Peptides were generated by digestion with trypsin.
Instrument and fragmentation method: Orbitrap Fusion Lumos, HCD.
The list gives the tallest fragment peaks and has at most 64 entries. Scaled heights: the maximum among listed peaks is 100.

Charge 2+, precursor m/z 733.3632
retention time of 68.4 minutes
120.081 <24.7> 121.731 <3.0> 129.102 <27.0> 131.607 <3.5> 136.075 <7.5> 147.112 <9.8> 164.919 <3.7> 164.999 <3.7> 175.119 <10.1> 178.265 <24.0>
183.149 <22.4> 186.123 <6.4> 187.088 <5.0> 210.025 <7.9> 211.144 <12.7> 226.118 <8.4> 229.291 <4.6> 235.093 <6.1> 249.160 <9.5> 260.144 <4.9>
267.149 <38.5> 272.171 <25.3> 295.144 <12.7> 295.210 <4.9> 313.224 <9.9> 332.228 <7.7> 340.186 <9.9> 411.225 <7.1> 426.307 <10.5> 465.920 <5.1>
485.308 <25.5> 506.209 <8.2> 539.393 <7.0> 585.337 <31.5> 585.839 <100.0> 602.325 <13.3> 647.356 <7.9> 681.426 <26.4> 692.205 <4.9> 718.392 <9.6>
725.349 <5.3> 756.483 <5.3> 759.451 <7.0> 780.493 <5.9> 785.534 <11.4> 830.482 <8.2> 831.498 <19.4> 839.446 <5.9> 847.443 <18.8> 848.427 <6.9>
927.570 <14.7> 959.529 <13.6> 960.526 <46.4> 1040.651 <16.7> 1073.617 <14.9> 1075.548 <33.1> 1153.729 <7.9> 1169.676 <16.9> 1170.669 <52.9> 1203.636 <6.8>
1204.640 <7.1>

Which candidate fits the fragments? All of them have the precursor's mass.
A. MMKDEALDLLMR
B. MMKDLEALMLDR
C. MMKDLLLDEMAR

B: MMKDLEALMLDR. Matched b and y fragment ions: 7 for A, 9 for B and 7 for C.

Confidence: near certain
Annotated peaks: 175.119 (y1 +R) | 647.356 (y5) | 718.392 (y6 +A) | 847.443 (y7 +E) | 960.526 (y8 +L) | 1075.548 (y9 +D) | 1203.636 (y10 +K) | 602.325 (y10++) | 506.209 (b4) | 235.093 (a2) | 1204.640 (y10 isotope)
Further peaks fit a co-eluting peptide: KAIIIFVPVPQLK (2+, m/z 733.48): 147.112 (y1) | 313.224 (b3) | 426.307 (b4) | 485.308 (y4) | 539.393 (b5) | 785.534 (b7) | 927.570 (y8) | 1040.651 (y9)